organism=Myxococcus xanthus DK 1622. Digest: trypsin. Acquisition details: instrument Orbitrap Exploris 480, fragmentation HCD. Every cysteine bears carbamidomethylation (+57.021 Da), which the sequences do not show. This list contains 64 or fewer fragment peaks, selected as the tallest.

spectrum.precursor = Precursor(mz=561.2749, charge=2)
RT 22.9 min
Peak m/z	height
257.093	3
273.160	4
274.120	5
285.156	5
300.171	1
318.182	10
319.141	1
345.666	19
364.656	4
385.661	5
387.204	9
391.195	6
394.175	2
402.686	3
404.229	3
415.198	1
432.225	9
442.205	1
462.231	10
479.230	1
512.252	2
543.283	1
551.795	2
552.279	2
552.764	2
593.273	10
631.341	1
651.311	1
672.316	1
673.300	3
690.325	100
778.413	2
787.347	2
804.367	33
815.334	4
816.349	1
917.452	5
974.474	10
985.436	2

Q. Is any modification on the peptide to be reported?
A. No, nothing to report.

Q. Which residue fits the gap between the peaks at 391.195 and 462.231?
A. Delta = 71.036; match: alanine (A) (residue mass 71.037).

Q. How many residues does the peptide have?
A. 10 residues long.

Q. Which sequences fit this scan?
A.
* FGLNPMASER (near certain, 99%)

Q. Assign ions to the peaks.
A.
m/z 285.156: GLN internal
m/z 300.171: b3-H2O
m/z 318.182: b3
m/z 345.666: y6^2
m/z 391.195: y3
m/z 394.175: y7-NH3^2
m/z 402.686: y7^2
m/z 404.229: a4
m/z 415.198: b4-NH3
m/z 432.225: b4
m/z 462.231: y4
m/z 479.230: y9-NH3^2
m/z 512.252: b5-NH3
m/z 552.764: prec-NH3^2
m/z 593.273: y5
m/z 672.316: y6-H2O
m/z 673.300: y6-NH3
m/z 690.325: y6
m/z 787.347: y7-NH3
m/z 804.367: y7
m/z 917.452: y8
m/z 974.474: y9

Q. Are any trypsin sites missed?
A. The peptide contains none.

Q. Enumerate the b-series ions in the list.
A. b3 and b4.